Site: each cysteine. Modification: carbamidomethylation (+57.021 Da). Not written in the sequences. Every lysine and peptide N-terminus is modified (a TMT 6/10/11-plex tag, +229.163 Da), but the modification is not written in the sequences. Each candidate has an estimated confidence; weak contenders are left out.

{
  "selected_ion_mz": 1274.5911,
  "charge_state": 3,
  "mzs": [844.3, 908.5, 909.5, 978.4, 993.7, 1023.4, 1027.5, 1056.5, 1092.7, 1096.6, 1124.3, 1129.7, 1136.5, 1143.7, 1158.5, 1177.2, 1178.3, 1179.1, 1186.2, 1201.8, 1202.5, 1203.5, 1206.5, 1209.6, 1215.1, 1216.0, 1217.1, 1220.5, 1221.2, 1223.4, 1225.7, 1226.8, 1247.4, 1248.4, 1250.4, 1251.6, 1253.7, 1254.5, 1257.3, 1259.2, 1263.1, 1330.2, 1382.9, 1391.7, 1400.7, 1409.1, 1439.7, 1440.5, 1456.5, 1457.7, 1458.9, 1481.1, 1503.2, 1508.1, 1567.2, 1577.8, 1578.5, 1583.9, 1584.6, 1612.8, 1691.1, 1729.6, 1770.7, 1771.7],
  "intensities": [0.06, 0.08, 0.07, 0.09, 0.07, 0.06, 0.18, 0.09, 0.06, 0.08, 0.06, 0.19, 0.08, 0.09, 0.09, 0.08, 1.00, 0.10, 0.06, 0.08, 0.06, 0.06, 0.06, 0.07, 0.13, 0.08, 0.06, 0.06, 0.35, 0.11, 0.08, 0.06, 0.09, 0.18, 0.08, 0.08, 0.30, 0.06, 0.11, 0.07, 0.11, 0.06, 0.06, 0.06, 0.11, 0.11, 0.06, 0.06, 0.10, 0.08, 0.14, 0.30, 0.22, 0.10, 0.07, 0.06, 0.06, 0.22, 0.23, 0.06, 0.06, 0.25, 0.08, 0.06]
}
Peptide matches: no peptide assigned

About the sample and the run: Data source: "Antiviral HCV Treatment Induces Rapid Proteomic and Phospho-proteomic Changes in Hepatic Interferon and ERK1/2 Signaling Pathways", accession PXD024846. Organism of origin: Homo sapiens. Sample details: material: liver biopsy; clinical group: chronic hepatitis C virus infection; treatment: before and after direct-acting antiviral therapy mixed in TMT plex. The peptides were measured on Orbitrap Fusion. MS2 resolution: low (0.5 m/z tolerance).